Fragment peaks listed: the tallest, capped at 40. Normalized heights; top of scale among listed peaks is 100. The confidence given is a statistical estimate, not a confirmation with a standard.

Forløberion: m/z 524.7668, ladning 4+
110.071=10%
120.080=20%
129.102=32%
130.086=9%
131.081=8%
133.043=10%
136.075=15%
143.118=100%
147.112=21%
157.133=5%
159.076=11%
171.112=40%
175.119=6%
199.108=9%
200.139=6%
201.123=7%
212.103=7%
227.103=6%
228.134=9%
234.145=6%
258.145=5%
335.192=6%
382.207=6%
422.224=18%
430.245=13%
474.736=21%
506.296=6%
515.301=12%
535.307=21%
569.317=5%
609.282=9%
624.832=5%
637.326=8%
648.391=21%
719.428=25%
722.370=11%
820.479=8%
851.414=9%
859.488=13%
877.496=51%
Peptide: ASNIGEVC[+57.0215]QFAAAGKETSKK, 60%
Labelled peaks: 147.112 (y1), 569.317 (y11++), 159.076 (b2), 129.102 (y1-H2O), 130.086 (y1-NH3), 624.832 (y12-NH3++), 131.081 (a2), 120.080 (imm F), 133.043 (imm C(cam))
Likely interfering peptide: GLGTAIISTSK/2 at m/z 524.31, with 171.112 (b2), 228.134 (b3), 234.145 (y2), 335.192 (y3), 422.224 (y4), 535.307 (y5), 648.391 (y6), 719.428 (y7), 820.479 (y8), 877.496 (y9)

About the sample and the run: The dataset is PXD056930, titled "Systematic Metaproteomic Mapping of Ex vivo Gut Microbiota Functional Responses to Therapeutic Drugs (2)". Sample conditions: organism: human gut metagenome; material: feces (ex vivo cultured gut microbiota). Digestion protease: trypsin. Fragmentation was carried out by HCD, with Orbitrap Exploris 480 as the instrument.